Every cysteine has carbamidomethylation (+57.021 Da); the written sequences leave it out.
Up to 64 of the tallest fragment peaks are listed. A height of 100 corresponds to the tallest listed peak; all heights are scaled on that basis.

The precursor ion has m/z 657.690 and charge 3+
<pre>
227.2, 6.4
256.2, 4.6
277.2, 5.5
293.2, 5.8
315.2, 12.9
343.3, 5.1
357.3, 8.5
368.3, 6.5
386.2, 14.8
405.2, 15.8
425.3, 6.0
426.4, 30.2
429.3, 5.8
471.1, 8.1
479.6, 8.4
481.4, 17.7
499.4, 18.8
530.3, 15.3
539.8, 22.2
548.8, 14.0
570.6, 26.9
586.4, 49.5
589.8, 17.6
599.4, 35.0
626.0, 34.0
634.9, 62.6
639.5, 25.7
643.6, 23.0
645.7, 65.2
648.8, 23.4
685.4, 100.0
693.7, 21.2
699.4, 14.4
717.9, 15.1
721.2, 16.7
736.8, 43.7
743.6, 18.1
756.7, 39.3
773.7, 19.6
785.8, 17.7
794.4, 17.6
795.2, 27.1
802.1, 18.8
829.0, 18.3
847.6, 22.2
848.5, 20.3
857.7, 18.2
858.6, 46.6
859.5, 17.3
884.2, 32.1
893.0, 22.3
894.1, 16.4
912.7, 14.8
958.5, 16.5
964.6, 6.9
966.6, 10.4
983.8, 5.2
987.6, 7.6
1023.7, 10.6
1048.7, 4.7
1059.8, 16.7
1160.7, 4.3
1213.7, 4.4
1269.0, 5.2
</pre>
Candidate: SVQAIAQTLTTTAVCGLAR(+10) (99%)
Mods: a heavy SILAC label on R19 | Elemental formula: C76[13C]6H145N21[15N]4O28S | Theoretical neutral mass: 1970.0494 Da | Explained intensity: 55% | Bonds covered: 13 of 18 | Species: Staphylococcus aureus | Residues whose order the peaks leave open: S1-V2, A6-L9, A18-R19
Peaks accounted for: 685.4 -> y6 | 634.9 -> b13-18^2 | 586.4 -> y5 | 858.6 -> b17^2 | 736.8 -> y14^2 | 756.7 -> y7 | 599.4 -> b12-18^2 | 884.2 -> y17-18^2 | 426.4 -> y4 | 893.0 -> y17^2 | 693.7 -> b14^2 | 773.7 -> b15^2 | 802.1 -> b16^2 | 499.4 -> b5 | 829.0 -> y16^2 | 857.7 -> y8 | 481.4 -> b5-18 | 1059.8 -> y10 | 958.5 -> y9 | 530.3 -> y10^2 | 386.2 -> b4 | 912.7 -> b9 | 315.2 -> b3 | 368.3 -> b4-18 | 429.3 -> y8^2 | 343.3 -> y6^2 | 256.2 -> y2

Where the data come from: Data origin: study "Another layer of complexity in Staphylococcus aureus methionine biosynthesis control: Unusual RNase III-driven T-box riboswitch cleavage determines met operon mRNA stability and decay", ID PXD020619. Material from Staphylococcus aureus subsp. aureus str. Newman was analysed. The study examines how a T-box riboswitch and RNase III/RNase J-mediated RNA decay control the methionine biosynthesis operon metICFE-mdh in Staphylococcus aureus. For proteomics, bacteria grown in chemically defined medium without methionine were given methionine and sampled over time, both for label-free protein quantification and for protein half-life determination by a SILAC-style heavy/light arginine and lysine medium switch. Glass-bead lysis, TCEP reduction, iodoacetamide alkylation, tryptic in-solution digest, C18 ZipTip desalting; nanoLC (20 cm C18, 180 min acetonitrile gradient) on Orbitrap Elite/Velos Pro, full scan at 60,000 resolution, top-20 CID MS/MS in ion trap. Sample details: strain: Newman; material: cells; medium: chemically defined medium without methionine; treatment: methionine addition after methionine deprivation; dose: 10 mM methionine. The protein sample was treated with trypsin for digestion. Fragment tolerance: 0.5 m/z.